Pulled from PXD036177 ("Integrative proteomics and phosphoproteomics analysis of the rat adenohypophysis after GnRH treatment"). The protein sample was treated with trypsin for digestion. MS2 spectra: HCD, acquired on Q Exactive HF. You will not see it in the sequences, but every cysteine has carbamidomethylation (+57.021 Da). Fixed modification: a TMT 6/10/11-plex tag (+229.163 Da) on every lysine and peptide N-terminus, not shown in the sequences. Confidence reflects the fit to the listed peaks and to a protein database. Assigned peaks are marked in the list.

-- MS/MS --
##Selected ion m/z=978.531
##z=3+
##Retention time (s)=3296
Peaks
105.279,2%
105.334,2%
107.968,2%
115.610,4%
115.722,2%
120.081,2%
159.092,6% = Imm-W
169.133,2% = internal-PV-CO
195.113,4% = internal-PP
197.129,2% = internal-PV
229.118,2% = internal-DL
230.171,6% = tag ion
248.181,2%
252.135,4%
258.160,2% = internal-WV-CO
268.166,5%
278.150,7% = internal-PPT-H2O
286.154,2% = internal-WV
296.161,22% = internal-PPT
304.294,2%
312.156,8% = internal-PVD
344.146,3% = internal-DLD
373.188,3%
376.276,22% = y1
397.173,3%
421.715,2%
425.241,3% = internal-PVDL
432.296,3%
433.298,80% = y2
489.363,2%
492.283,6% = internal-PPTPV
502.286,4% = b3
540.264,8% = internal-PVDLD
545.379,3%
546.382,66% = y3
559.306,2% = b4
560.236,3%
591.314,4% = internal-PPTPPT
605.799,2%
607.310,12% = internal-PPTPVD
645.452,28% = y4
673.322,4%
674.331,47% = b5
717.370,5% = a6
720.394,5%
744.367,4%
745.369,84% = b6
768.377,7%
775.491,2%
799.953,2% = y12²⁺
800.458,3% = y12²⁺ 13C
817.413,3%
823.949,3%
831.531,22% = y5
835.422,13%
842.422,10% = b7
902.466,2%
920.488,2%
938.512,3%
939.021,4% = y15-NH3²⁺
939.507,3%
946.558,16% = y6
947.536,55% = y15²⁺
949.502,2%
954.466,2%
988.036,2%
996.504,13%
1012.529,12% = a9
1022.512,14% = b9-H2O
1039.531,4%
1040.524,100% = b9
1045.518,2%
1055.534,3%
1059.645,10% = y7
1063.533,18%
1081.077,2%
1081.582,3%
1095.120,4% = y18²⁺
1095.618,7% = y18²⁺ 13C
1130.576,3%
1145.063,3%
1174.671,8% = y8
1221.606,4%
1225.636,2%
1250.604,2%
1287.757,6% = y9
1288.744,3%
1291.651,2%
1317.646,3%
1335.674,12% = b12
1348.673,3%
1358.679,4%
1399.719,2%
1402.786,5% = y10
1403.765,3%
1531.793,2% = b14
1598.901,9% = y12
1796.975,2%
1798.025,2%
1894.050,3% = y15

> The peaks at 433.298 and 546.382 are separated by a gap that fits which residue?
Gap of 113.084 observed, consistent with residue mass 113.084 for leucine or isoleucine (L/I).

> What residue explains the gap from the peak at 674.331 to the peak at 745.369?
The gap amounts to 71.038; the matching residue is alanine (A) at residue mass 71.037.

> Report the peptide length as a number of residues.
24 residues in total.

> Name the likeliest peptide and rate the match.
SGQGDAPPTPPTPVDLDLDWVLGK (0.99)

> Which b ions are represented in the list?
b3, b4, b5, b6, b7, b9, b12 and b14.

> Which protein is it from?
Phosphoribosylformylglycinamidine synthase (Pfas, D4AB17), residues 611 to 634.